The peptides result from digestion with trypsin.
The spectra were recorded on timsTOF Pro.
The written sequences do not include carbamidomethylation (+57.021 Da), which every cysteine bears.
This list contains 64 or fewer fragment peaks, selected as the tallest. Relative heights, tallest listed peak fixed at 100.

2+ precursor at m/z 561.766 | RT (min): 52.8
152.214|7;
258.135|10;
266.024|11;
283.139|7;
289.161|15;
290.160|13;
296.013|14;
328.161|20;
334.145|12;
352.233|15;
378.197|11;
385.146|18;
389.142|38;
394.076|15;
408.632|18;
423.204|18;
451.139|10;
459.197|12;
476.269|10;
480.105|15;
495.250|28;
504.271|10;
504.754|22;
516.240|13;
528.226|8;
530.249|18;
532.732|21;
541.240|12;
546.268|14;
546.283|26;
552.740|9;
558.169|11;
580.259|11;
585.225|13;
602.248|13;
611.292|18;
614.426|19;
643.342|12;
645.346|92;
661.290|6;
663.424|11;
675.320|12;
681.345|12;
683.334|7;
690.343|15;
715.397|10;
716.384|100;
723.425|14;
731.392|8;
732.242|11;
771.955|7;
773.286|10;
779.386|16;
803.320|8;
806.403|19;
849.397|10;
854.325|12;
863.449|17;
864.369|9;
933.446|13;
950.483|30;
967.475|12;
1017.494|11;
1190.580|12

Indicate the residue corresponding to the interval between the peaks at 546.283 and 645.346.
For a gap of 99.063, the match is valine (V), with residue mass 99.068.

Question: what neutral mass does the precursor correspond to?
Evaluating 2 × (m/z − 1.00728) gives 1121.517 Da.

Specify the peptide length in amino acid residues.
10 residues.

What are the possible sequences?
DGSFAVWANR
Posterior probability: 90%

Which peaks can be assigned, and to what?
289.161 [y2], 546.283 [y4], 645.346 [y5], 716.384 [y6], 863.449 [y7], 950.483 [y8], 495.250 [y9-H2O++], 389.142 [b4-H2O]

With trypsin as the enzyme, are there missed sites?
None.

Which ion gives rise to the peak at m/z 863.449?
Peak at m/z 863.449, assigned y7: the last 7 residues (FAVWANR), charge 1+.

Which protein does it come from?
Complement C3-like (LOC116064053, A0A8D0AA77, Sander lucioperca), residues 1054 to 1063.

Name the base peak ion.
m/z 716.384 corresponds to y6, i.e. the last 6 residues (AVWANR), charge 1+.